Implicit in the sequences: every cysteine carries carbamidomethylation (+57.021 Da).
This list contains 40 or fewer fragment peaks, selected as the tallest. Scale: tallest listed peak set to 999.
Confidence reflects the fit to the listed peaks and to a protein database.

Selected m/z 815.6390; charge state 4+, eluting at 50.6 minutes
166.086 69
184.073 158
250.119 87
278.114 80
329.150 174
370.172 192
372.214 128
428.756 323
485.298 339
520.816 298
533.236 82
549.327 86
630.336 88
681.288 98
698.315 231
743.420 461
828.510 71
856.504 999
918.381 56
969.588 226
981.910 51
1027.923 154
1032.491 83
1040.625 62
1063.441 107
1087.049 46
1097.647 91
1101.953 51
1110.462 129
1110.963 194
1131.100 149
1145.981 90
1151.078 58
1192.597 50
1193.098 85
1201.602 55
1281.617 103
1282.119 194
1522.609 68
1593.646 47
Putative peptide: RPYGVGLLIAGYDDMGPHIFQTCPSANYF
Certainty: good, 90%
Modified residues: only the fixed ones
Molecular formula: C149H215N37O42S2
Monoisotopic mass: 3258.5267 Da
Error: +0.1 ppm
Explained intensity: 86%
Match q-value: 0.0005
Neutral mass: 3258.527 Da
Specificity: one end was not made by the enzyme
What each peak is: 166.086 y1+; 329.150 y2+; 698.315 y6+; 1110.462 y19++; 1145.981 y20++; 630.336 b6+; 743.420 b7+; 372.214 b7++; 856.504 b8+; 428.756 b8++; 969.588 b9+; 485.298 b9++; 1040.625 b10+; 520.816 b10++; 1097.647 b11+; 549.327 b11++; 1087.049 b20++; 1151.078 b21++; 1201.602 b22++; 1281.617 b23++; 681.288 y6-NH3+; 1101.953 y19-NH3++; 1192.597 b22-H2O++; 1193.098 b22-NH3++; 828.510 a8+; 250.119 int. NY-CO; 278.114 int. NY; 370.172 int. PSAN; 533.236 int. PSANY; 1110.963 y19++ 13C; 1282.119 b23++ 13C

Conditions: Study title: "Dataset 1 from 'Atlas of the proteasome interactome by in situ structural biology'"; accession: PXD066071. The biological source of the sample is Homo sapiens. Experimental condition: treatment: in situ SDA crosslinking with UV; fraction: SEC fraction 5. The protein sample was treated with trypsin for digestion. Instrument for these spectra: Orbitrap Eclipse.